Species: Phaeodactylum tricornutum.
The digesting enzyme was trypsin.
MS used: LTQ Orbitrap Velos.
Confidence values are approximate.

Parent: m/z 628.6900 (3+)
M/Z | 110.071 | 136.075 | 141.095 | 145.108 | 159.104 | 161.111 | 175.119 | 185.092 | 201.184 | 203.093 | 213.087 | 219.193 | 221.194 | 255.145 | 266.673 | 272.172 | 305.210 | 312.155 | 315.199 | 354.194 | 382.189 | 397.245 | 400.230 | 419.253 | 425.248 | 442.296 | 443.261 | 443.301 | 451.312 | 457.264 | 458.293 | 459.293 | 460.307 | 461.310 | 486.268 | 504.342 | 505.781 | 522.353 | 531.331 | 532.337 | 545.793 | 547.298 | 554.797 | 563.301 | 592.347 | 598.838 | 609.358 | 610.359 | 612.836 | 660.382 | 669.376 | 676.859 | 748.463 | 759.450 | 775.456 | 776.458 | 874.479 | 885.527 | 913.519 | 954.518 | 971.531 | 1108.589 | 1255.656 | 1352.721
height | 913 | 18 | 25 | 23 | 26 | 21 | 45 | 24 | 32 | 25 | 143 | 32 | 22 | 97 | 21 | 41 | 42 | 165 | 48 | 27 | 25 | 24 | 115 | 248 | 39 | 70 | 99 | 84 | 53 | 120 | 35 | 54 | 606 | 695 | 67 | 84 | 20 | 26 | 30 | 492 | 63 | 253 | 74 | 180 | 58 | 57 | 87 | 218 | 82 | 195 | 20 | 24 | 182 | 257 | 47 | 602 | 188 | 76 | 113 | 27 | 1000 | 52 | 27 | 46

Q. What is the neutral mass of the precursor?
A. 1883.048 Da, obtained as 3 × (m/z − 1.00728).

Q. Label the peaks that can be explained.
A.
110.071 imm. H
175.119 y1
185.092 internal-PD-CO
213.087 internal-PD
255.145 y2-NH3
272.172 y2
305.210 cleaved tag
312.155 internal-PDV
382.189 internal-PFH
400.230 y4
419.253 b1
457.264 b5(2+)
486.268 y9(2+)
504.342 a2
532.337 b2
545.793 y10-H2O(2+)
547.298 y5
554.797 y10(2+)
563.301 b7(2+)
612.836 b8(2+)
660.382 y6
669.376 b9(2+)
676.859 y12(2+)
748.463 a4
759.450 y7
776.458 b4
874.479 y8
885.527 a5
913.519 b5
971.531 y9
1108.589 y10
1255.656 y11
1352.721 y12

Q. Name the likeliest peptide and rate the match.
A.
  [+304.2054]-NLPFHPDVIFGAPR	very strong, 99%

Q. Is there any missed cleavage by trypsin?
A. No.

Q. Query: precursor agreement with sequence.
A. By calculation the m/z is 628.6860, which means an error of +6.4 ppm.